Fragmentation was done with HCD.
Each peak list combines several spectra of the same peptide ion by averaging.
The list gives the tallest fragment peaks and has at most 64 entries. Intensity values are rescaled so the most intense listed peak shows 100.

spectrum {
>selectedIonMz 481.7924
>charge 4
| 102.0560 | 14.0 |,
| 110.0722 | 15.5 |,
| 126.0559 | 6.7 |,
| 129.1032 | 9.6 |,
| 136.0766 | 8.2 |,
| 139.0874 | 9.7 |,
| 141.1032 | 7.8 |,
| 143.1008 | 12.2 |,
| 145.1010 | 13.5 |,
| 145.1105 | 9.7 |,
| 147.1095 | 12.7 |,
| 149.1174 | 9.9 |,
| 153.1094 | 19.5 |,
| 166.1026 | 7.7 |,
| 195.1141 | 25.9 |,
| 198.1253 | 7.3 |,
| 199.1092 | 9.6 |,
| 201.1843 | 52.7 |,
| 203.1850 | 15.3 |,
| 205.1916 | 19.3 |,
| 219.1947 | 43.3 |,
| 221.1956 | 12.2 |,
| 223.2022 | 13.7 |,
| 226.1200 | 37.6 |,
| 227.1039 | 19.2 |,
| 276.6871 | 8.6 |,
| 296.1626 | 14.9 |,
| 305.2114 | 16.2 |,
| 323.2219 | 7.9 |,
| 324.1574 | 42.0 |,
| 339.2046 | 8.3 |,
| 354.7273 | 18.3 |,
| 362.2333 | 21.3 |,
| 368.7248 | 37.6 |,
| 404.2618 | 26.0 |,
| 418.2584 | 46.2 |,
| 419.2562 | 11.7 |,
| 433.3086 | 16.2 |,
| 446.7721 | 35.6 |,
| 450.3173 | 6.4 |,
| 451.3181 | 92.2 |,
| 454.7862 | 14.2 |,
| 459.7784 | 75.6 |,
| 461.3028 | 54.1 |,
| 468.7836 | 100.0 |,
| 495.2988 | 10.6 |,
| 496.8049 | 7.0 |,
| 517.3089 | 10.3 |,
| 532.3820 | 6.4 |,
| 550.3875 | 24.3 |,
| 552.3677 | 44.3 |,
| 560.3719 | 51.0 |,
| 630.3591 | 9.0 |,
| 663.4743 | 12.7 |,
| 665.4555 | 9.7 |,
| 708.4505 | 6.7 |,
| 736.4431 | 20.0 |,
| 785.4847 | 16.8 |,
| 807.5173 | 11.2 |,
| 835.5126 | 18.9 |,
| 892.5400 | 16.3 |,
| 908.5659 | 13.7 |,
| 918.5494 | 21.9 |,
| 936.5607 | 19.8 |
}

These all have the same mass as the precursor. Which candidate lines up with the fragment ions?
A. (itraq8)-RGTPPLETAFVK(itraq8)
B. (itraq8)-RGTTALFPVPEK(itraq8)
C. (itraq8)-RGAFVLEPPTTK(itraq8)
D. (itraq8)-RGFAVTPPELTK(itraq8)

Result: D, (itraq8)-RGFAVTPPELTK(itraq8). Looking at matched b and y ions, we get 3 for A, 3 for B, 8 for C and 12 for D.

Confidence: very high, 99%
Fragment ions:
  102.0560 immonium E
  195.1141 int(PP)
  199.1092 int(TP)
  227.1039 int(PE)
  276.6871 y2^2
  296.1626 int(TPP)
  305.2114 intact tag
  324.1574 int(PPE)
  368.7248 b4^2
  418.2584 b5^2
  433.3086 y1-18
  451.3181 y1
  459.7784 b6-18^2
  468.7836 b6^2
  517.3089 b7^2
  552.3677 y2
  630.3591 b9^2
  665.4555 y3
  708.4505 a4
  736.4431 b4
  807.5173 a5
  835.5126 b5
  908.5659 a6
  918.5494 b6-18
  936.5607 b6